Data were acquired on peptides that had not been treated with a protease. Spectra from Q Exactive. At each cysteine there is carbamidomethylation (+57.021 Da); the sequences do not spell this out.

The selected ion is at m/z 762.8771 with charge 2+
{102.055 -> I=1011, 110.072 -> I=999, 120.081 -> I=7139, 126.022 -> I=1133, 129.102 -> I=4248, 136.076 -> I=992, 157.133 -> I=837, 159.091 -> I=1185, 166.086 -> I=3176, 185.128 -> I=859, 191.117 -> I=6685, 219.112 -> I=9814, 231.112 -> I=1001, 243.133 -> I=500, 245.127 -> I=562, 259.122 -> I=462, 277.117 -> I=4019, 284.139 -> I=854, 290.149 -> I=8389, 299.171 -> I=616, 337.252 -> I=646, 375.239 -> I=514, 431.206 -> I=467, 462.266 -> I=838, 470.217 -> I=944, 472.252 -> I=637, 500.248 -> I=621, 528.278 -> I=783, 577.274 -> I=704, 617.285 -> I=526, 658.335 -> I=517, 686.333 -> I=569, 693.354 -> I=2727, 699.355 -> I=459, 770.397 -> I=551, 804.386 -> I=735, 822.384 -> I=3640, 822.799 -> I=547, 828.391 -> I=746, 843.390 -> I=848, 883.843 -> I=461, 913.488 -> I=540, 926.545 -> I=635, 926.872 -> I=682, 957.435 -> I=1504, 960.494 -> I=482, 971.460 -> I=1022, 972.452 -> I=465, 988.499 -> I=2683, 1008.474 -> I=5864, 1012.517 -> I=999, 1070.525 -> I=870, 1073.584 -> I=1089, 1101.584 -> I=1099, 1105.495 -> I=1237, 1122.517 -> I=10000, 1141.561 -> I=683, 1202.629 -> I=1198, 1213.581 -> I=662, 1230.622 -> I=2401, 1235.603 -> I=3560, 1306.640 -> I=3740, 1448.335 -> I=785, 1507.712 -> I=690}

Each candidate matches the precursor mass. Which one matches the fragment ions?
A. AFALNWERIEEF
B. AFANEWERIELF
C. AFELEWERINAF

Pick A, AFALNWERIEEF.

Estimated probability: 0.99
Labelled peaks:
1122.517  y8
219.112  b2
290.149  b3
120.081  Imm-F
191.117  a2
1008.474  y7
277.117  y2-H2O
1306.640  y10
1235.603  y9
166.086  y1
693.354  y5
988.499  b8
1230.622  b10
1105.495  y8-NH3
1202.629  a10
159.091  Imm-W
1101.584  b9
1073.584  a9
102.055  Imm-E
185.128  int(AL)
157.133  int(AL-CO)
528.278  int(ERIE)
804.386  y6-H2O
500.248  b5-NH3
299.171  int(ALN)
686.333  b6-NH3
243.133  int(IE)